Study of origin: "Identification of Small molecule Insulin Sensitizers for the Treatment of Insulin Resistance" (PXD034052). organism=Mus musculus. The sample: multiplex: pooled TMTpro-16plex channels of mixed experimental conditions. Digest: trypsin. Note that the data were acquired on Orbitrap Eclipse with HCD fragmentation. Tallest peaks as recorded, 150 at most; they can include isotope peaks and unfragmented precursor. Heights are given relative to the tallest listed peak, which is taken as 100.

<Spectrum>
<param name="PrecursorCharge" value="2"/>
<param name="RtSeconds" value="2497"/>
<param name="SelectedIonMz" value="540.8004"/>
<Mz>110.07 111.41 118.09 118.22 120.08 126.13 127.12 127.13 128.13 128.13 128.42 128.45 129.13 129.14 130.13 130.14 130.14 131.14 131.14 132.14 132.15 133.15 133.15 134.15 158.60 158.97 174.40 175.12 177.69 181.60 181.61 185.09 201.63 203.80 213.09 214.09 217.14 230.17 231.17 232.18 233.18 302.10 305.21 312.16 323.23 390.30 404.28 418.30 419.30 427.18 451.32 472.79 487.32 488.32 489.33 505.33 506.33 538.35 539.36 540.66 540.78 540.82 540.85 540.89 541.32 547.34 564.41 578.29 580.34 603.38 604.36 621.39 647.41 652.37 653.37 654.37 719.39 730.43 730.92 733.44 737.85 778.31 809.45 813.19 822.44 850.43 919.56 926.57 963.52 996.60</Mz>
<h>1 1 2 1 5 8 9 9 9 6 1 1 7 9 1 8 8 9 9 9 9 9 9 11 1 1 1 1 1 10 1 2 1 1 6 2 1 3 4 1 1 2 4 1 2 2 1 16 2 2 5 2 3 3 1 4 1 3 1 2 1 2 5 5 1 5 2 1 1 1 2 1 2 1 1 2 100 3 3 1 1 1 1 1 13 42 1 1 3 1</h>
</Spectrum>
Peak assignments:
118.09  y1 +V
231.17  y2 +I
418.30  b1 +[+304.2071]-I
547.34  b2 +E
604.36  b3 +G
719.39  b4 +D
850.43  b5 +M
963.52  b6 +I
390.30  a1
822.44  a5
302.10  internal EGD
305.21  cleaved tag
126.13  reporter ion
127.12  reporter ion
127.13  reporter ion
128.13  reporter ion
128.13  reporter ion
129.13  reporter ion
129.14  reporter ion
130.13  reporter ion
130.14  reporter ion
130.14  reporter ion
131.14  reporter ion
131.14  reporter ion
132.14  reporter ion
132.15  reporter ion
133.15  reporter ion
133.15  reporter ion
134.15  reporter ion
419.30  b1 isotope
Assignment: [+304.2071]-IEGDMIV
Estimated probability: 99%
Next best: -
Elemental formula: C41[13C]7H82N8[15N]2O15S | Theoretical neutral mass: 1079.5857 Da | Mass error: +0.5 ppm | Matched intensity: 74% | Cleavages seen: 6 of 6 | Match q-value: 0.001 | From protein: Large ribosomal subunit protein uL18 (Rpl5, P47962) | Residues: 69-75 | Neutral mass: 1079.586 Da | Cleavage: one end was not made by the enzyme | Order not fixed by the main ion series: none